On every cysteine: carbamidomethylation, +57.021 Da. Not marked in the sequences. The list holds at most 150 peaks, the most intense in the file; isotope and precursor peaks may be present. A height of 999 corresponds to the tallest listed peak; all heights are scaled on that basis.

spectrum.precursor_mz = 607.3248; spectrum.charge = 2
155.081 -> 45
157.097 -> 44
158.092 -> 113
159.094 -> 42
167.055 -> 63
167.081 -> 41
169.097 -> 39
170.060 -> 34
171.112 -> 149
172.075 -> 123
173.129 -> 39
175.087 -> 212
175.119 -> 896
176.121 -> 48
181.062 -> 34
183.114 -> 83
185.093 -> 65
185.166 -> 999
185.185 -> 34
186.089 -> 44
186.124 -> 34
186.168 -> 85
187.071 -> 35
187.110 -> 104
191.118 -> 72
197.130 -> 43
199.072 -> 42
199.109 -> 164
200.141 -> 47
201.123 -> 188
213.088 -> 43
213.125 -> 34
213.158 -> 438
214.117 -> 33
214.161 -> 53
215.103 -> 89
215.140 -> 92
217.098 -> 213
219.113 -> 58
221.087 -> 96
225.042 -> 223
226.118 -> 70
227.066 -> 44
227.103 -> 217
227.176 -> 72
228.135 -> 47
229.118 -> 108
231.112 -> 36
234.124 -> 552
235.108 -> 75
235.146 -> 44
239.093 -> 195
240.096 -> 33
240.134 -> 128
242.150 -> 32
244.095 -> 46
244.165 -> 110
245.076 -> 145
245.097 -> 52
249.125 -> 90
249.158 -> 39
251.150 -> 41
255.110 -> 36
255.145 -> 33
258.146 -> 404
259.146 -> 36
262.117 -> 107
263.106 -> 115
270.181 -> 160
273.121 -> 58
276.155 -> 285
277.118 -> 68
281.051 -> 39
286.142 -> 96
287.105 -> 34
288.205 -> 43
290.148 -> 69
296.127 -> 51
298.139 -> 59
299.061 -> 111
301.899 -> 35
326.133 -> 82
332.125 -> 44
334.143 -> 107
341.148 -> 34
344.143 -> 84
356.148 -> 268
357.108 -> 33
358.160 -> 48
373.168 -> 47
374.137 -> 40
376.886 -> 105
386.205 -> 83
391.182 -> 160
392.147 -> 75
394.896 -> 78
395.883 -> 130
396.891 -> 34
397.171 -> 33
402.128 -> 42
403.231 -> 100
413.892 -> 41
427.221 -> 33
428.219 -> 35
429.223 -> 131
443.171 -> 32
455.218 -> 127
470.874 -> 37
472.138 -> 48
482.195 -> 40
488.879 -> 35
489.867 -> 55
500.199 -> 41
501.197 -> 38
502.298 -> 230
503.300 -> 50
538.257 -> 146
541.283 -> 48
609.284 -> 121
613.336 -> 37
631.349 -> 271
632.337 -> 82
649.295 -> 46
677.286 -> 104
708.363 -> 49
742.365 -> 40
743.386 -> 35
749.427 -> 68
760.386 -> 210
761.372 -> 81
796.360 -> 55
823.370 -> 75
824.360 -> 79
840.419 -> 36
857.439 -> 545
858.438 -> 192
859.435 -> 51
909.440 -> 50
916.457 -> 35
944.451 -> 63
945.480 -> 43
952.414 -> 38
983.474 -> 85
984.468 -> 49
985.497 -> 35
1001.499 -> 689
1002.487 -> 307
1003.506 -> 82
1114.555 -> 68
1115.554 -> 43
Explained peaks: 158.092 [y(1)-NH3] | 175.119 [y(1)] | 176.121 [y(1) isotope] | 185.166 [a(2)] | 213.158 [b(2)] | 214.161 [b(2) isotope] | 240.134 [int LGS-H2O] | 258.146 [int LGS] | 259.146 [int LGS isotope] | 270.181 [b(3)] | 273.121 [y(2)-NH3] | 290.148 [y(2)] | 356.148 [int PEE] | 358.160 [int EEV] | 386.205 [y(3)-NH3] | 403.231 [y(3)] | 429.223 [y(7)++] | 455.218 [int PEEV] | 502.298 [y(4)] | 503.300 [y(4) isotope] | 613.336 [y(5)-H2O] | 631.349 [y(5)] | 742.365 [y(6)-H2O] | 760.386 [y(6)] | 840.419 [y(7)-NH3] | 857.439 [y(7)] | 858.438 [y(7) isotope] | 859.435 [y(7) 2nd isotope] | 944.451 [y(8)] | 983.474 [y(9)-H2O] | 1001.499 [y(9)] | 1114.555 [y(10)] | 1115.554 [y(10) isotope]
Best candidate: VLGSPEEVLDR (prob. 99%)
Formula: C52H88N14O19 | Theoretical neutral mass: 1212.6350 Da | Share of listed intensity explained: 43% | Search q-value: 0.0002 | Taxon: Homo sapiens | Observed mass: 1212.635 Da

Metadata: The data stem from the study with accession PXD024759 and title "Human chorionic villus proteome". The analysed material came from Homo sapiens. Experimental condition: material: chorionic villus. Proteins were proteolysed with trypsin. Measured on Q Exactive.